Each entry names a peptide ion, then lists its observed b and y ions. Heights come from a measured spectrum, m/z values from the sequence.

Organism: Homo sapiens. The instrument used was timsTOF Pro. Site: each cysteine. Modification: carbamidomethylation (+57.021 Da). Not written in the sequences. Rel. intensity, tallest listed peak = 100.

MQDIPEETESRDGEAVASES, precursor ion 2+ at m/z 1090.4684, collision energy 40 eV
375.1333	39	b3
393.1616	51	y4
488.2173	100	b4
585.2701	17	b5
1107.4912	17	y11
1692.7195	20	y16

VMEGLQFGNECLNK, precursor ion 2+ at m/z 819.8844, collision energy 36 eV
231.1162	66	b2
360.1588	63	b3
374.2398	56	y3
417.1802	50	b4
530.2643	36	b5
534.2704	56	y4
658.3229	41	b6
663.3130	53	y5
777.3560	31	y6
805.3913	21	b7
834.3774	80	y7
862.4128	100	b8
981.4459	36	y8
1105.4983	18	b10
1109.5044	47	y9
1279.6100	29	y11

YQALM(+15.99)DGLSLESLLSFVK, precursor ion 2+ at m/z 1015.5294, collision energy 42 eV
292.1292	85	b2
363.1663	82	b3
393.2496	54	y3
476.2504	93	b4
480.2816	63	y4
593.3657	62	y5
623.2858	44	b5
706.4498	59	y6
738.3127	56	b6
793.4818	88	y7
908.4182	42	b8
922.5244	61	y8
995.4503	88	b9
1035.6085	65	y9
1122.6405	65	y10
1237.5769	100	b11
1407.7729	49	y13

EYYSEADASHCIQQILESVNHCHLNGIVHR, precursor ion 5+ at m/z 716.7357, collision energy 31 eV
293.1132	64	b2
404.7430	100	y7²⁺
456.1765	46	b3
543.2086	58	b4
581.3518	53	y5
621.8173	63	y10²⁺
672.2512	31	b5
678.8387	43	y11²⁺
695.3947	52	y6
771.8890	76	y13²⁺
777.8119	50	b13²⁺
836.4103	51	y14²⁺
892.9523	45	y15²⁺
945.5377	40	y8
954.9253	38	b16²⁺
1013.5236	5	y17²⁺
1105.5684	27	y9
1134.0950	56	y19²⁺

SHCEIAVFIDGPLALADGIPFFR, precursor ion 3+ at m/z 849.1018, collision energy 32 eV
566.3085	83	y4
720.3530	100	b13²⁺
755.8716	68	b14²⁺
797.3610	65	b7
851.4410	33	y7
1057.5135	11	b9

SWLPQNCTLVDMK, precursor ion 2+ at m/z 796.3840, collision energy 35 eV
274.1186	78	b2
278.1533	67	y2
387.2027	81	b3
393.1802	56	y3
484.2554	19	b4
492.2487	48	y4
605.3327	42	y5
706.3804	36	y6
726.3569	26	b6
866.4110	100	y7
980.4540	55	y8
1100.5193	32	b9
1108.5126	63	y9
1205.5653	87	y10
1318.6494	41	y11

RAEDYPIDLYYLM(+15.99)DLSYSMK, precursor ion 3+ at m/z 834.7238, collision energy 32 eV
365.1853	73	y3
472.2150	59	b4
480.7247	58	b8²⁺
495.7172	77	y8²⁺
528.2487	46	y4
537.2667	64	b9²⁺
552.2592	58	y9²⁺
615.2807	50	y5
618.7984	81	b10²⁺
633.7909	100	y10²⁺
635.2784	82	b5
700.3301	31	b11²⁺
715.3225	65	y11²⁺
728.3647	80	y6
732.3311	39	b6
756.8721	48	b12²⁺
771.8646	74	y12²⁺
830.3898	53	b13²⁺
843.3917	66	y7
845.4152	77	b7
960.4421	70	b8
990.4271	45	y8
1015.9781	44	y16²⁺
1073.4916	44	y17²⁺
1073.5262	27	b9
1103.5111	18	y9